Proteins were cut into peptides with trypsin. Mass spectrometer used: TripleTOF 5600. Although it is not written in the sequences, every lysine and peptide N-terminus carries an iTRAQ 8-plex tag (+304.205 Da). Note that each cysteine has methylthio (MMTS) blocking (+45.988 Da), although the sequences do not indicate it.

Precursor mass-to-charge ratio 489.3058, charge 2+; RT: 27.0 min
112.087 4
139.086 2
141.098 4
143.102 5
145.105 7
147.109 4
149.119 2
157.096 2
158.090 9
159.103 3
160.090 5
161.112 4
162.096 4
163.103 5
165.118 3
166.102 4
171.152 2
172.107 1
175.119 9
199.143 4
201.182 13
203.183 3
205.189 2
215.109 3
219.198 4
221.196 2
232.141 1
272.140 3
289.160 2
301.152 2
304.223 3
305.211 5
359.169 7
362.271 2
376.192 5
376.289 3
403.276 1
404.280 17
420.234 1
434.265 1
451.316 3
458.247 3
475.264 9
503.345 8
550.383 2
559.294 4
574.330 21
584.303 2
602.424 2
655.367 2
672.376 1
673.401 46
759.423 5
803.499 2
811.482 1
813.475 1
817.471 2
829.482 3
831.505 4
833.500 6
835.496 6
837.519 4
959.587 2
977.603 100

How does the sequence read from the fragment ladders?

With m/z 489.3058 and charge 2+, the precursor has a neutral mass of 976.597 Da.

The y series goes from the C-terminus, and its starting value is water plus a proton (19.018):
y1 175.119: +156.101 = R
y2 232.141: +57.022 = G
y3 289.160: +57.019 = G
y4 376.192: +87.032 = S
y5 475.264: +99.072 = V
y6 574.330: +99.066 = V
The whole peptide (MH+) lies 403.27 above the last y ion, matching V with the terminal +304.21

b ions: N-terminus first, starting mass one proton (1.007):
b1 404.280: +403.273 = V with the terminal +304.21
b2 503.345: +99.065 = V
b3 602.424: +99.079 = V
b? 803.499: +201.075 = maybe N + S; order not shown
How far from the last b ion to MH+ minus water? 156.09 = R

For the matched peptide, VVVSGGR, the calculated mass is 976.597 Da.

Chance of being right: 0.99
Fragment assignments: Imm-R-NH3 at 112.09; y1-NH3 at 158.09; y1 at 175.12; y2 at 232.14; y3-NH3 at 272.14; y3 at 289.16; int. VSGG at 301.15; intact tag at 305.21; y4-NH3 at 359.17; y4 at 376.19; a1 at 376.29; b1 at 404.28; y5 at 475.26; b2 at 503.35; y6 at 574.33; b3 at 602.42; b6 at 803.50; p at 977.60